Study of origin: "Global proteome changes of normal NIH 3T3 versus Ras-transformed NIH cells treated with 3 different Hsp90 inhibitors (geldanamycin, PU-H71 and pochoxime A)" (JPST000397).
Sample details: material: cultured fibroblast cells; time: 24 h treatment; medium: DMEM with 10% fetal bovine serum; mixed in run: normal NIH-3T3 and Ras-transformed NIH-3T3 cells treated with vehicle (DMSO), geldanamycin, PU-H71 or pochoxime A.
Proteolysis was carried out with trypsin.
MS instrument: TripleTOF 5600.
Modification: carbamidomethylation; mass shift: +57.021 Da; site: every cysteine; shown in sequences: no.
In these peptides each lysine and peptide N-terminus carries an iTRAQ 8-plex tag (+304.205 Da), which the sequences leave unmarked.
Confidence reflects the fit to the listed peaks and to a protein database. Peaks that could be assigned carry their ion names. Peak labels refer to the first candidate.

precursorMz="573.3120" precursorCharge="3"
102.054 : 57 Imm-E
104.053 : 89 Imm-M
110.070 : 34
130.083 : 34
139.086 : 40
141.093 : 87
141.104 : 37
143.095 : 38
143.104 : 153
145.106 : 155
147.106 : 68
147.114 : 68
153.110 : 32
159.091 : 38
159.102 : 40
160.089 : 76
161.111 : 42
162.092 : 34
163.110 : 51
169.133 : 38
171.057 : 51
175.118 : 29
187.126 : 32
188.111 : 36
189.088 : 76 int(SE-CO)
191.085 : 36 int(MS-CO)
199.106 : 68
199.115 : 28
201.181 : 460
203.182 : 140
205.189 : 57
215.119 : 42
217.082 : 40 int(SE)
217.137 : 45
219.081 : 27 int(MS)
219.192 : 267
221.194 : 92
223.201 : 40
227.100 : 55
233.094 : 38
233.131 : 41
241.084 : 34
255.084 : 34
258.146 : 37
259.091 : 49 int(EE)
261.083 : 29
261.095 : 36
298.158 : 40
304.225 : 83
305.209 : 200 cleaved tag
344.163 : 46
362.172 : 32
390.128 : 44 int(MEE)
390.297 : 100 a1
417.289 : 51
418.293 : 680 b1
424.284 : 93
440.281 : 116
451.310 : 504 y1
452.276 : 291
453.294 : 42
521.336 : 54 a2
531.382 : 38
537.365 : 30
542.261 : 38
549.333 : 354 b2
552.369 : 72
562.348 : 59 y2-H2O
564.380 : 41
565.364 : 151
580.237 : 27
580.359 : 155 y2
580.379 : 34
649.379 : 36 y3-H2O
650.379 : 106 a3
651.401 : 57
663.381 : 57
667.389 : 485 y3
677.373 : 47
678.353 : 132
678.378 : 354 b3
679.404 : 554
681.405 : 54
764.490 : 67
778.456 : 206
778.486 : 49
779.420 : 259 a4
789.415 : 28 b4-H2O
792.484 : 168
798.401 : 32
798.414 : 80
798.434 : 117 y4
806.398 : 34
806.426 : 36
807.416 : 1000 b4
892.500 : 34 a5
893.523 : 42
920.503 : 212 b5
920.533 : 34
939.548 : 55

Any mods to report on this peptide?
No.

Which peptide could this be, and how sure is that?
LMEEIMSEK
Estimated confidence: 0.99